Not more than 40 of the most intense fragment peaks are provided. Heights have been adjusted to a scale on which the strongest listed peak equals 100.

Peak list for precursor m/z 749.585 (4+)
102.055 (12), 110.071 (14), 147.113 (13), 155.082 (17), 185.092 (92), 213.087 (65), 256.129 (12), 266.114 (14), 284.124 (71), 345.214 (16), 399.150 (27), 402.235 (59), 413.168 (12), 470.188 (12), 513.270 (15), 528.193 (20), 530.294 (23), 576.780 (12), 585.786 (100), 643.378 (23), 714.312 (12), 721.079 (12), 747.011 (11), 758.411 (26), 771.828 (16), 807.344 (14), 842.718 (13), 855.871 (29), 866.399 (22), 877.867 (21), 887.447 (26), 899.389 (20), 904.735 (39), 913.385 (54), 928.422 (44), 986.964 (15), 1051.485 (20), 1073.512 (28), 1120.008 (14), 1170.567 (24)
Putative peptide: DPADASEAHESSSRGEAGAPGEEDIQGPTK (0.99)
Modified residues: none | Formula: C120H187N37O53 | Monoisotopic mass: 2994.3075 Da | Bonds covered: 17 of 29 | From protein: Secretogranin-1 (CHGB, P05060) | Species: Homo sapiens | Neutral mass: 2994.311 Da | Stretches of unproven order: D1-P2, S6-A8, S11-G18, G21-E22, P28-T29
Peak assignments:
y1: 147.11
y3: 345.21
y4: 402.24
y5: 530.29
y6: 643.38
y7: 758.41
y8: 887.45
y10: 1073.51
y11: 1170.57
y11 2+: 585.79
y20 2+: 986.96
y21 2+: 1051.49
y22 2+: 1120.01
y22 3+: 747.01
y25 3+: 842.72
y26 3+: 866.40
y27 3+: 904.74
y28 3+: 928.42
b2: 213.09
b3: 284.12
b4: 399.15
b5: 470.19
b18 2+: 877.87
b19 2+: 913.39
y5-NH3: 513.27
y11-H2O 2+: 576.78
b3-H2O: 266.11
a2: 185.09
a3: 256.13
PG internal: 155.08
PGEE internal: 413.17
PGEED internal: 528.19
imm(E): 102.06
imm(H): 110.07

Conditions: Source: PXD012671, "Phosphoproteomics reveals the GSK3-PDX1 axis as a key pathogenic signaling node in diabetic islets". Species listed for the study: Homo sapiens and Mus musculus. Sample conditions: material: pancreatic islets. The proteins were cleaved with trypsin. Acquisition: HCD on Q Exactive.